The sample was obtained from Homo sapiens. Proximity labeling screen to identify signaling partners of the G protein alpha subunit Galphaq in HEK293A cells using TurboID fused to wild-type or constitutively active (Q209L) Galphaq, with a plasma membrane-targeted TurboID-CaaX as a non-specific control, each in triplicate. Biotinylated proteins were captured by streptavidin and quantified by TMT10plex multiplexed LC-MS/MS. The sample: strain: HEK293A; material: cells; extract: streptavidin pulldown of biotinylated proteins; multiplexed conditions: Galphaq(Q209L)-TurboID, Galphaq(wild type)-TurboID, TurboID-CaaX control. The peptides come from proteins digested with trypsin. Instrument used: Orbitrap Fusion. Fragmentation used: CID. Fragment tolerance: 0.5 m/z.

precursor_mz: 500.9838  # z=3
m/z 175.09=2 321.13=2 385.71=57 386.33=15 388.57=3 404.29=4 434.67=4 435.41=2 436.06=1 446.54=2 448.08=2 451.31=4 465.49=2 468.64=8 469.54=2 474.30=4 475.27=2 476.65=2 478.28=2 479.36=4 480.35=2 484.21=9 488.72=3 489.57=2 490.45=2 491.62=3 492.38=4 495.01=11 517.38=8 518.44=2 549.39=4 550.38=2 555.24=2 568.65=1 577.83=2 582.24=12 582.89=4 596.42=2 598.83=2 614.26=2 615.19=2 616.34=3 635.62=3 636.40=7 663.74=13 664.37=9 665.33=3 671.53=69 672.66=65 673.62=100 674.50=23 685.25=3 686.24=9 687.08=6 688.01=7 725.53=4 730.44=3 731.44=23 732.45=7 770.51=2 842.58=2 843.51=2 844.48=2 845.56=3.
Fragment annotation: 175.09 -> y1 +R, 385.71 -> y3^2 +K[+304.2071]Y, 549.39 -> y6^2 +IVD, 404.29 -> b1 +[+304.2071]-V, 517.38 -> b2 +I, 616.34 -> b3 +V, 731.44 -> b4 +D, 582.24 -> b5^2 +K[+304.2071], 663.74 -> b6^2 +Y, 484.21 -> y5-H2O^2 or y5-NH3^2, 495.01 -> p-H2O^3, 518.44 -> b2 iso1, 732.45 -> b4 iso1
Putative IDs:
#1 [+304.2071]-VIVDK[+304.2071]YR (prob. 0.98)
Modified residues: a TMTpro tag on the N-terminus and a TMTpro tag on K5; Chemical formula: C57[13C]14H119N13[15N]4O17; Mass error: -1.7 ppm; Explained intensity: 27%; Bonds covered: 6 of 6; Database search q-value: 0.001; Organism: Homo sapiens; Observed mass: 1499.930 Da; Residues whose order the peaks leave open: none